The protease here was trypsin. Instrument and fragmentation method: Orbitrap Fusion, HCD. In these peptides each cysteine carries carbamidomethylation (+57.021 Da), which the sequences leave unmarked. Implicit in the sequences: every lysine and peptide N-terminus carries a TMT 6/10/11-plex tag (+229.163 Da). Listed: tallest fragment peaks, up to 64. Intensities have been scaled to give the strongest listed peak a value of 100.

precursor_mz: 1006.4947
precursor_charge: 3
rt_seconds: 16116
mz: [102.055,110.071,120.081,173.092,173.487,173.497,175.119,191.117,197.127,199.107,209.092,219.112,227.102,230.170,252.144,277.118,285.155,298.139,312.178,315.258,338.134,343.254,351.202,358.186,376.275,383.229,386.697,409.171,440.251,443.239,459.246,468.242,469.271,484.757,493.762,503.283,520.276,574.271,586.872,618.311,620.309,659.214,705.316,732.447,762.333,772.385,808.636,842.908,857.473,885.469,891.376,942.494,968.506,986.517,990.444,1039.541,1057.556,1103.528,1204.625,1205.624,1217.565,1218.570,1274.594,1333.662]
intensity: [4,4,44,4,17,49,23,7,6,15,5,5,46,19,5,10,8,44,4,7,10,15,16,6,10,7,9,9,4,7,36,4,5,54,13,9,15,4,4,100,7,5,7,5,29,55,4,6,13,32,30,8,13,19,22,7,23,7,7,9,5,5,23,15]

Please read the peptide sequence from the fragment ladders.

From precursor m/z 1006.4947 and charge 3+, the neutral mass comes to 3016.462 Da.

y series (read from the C-terminus; start 19.018, water plus a proton):
y1 175.119: +156.101 = R
y2 312.178: +137.059 = H
y3 459.246: +147.068 = F
y4 574.271: +115.025 = D
y5 705.316: +131.045 = M
y6 762.333: +57.017 = G
y7 891.376: +129.043 = E
y8 990.444: +99.068 = V
y9 1103.528: +113.084 = L/I
y10 1217.565: +114.037 = N
y11 1274.594: +57.029 = G
Last y ion to whole peptide (MH+): 1742.88 = an open gap

Here is the b series, read from the N-terminus and starting from a proton (1.007):
b1 343.254: +342.247 = L/I with the terminal +229.16
b2 503.283: +160.029 = C(+57.02)
b3 618.311: +115.028 = D
b5 772.385: +154.074 = possibly G + P
b6 885.469: +113.084 = L/I
b7 986.517: +101.048 = T
b8 1057.556: +71.039 = A
b9 1204.625: +147.069 = F
b10 1333.662: +129.037 = E

Across the two ladders, b 1333.662 to the complement of y 1274.594: 410.22 = an open gap

Partial sequence: LCD<gap 154.074>LTAFE<gap 410.22>GNLVEGMDFHR. Read L as L or I.

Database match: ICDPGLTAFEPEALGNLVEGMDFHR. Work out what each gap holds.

PG weighs 154.074, for the gap of 154.074.
PEAL weighs 410.217, for the gap of 410.22.
Total: 3016.463 Da calculated, 3016.462 Da from the precursor.

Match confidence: high, 99%
Matched peaks: 618.311 b3, 772.385 b5, 227.102 internal-EP, 120.081 imm. F, 298.139 internal-PEA, 459.246 y3, 885.469 b6, 891.376 y7, 762.333 y6, 175.119 y1, 1274.594 y11, 1057.556 b8, 990.444 y8, 230.170 tag ion, 986.517 b7, 343.254 b1, 1333.662 b10, 199.107 internal-EP-CO, 857.473 a6, 968.506 b7-H2O, 277.118 internal-FE, 1205.624 b9 iso1, 503.283 b2, 285.155 internal-LGN, 1039.541 b8-H2O, 191.117 internal-AF-CO, 1204.625 b9, 1103.528 y9, 315.258 a1, 705.316 y5, 842.908 y15²⁺, 1218.570 y10 iso1, 219.112 internal-AF, 1217.565 y10, 209.092 internal-EP-H2O, 173.092 internal-TA, 102.055 imm. E, 468.242 internal-PEALG, 312.178 y2, 574.271 y4, 110.071 imm. H, 440.251 internal-PGLTA